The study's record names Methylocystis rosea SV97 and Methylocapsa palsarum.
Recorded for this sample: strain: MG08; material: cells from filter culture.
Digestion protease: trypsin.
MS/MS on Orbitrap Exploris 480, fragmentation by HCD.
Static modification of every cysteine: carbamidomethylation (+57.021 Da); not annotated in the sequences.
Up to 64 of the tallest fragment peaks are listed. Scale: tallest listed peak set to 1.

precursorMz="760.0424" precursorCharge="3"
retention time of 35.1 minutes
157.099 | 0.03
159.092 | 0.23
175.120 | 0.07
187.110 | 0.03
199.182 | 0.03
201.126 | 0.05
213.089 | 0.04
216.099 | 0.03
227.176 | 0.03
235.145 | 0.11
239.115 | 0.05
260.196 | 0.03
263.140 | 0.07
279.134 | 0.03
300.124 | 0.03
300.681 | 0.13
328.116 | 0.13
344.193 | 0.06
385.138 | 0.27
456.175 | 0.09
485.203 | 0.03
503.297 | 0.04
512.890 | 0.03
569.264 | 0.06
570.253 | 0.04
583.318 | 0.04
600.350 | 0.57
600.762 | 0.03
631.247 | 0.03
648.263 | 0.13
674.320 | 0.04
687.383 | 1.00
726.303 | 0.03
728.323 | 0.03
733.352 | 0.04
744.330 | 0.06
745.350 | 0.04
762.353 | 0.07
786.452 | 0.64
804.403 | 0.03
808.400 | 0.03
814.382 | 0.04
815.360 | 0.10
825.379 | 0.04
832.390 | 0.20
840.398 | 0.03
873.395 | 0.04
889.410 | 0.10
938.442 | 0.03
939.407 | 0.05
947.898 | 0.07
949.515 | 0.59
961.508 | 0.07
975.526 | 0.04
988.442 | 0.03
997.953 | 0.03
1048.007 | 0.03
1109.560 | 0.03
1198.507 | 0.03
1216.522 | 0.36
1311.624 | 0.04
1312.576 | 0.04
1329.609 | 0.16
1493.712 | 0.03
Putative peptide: SPDANYLAGPDDIYVSPSQIR 0.99
Modifications: none
Formula: C100H152N26O35
Calculated mass: 2277.0913 Da
Error: +6.2 ppm
Backbone bonds with an ion: 12 of 20
Observed mass: 2277.105 Da
Residues whose order the peaks leave open: S1-D3, A4-N5, L7-A8, P10-D12, S18-I20
Identified fragments: 157.10: a2; 175.12: y1; 187.11: VS internal; 213.09: PD internal; 216.10: SQ internal; 235.15: YV-28 internal; 263.14: YV internal; 300.12: b3; 300.68: y5^2+; 328.12: PDD internal; 344.19: y6^2+; 385.14: GPDD internal; 485.20: b5; 503.30: y4; 583.32: y5-17; 600.35: y5; 631.25: b6-17; 648.26: b6; 674.32: PDANYL internal; 687.38: y6; 744.33: b7-17; 786.45: y7; 814.38: b8-18; 815.36: b8-17; 832.39: b8; 889.41: b9; 949.52: y8; 1198.51: b12-18; 1216.52: b12; 1312.58: b13-17; 1329.61: b13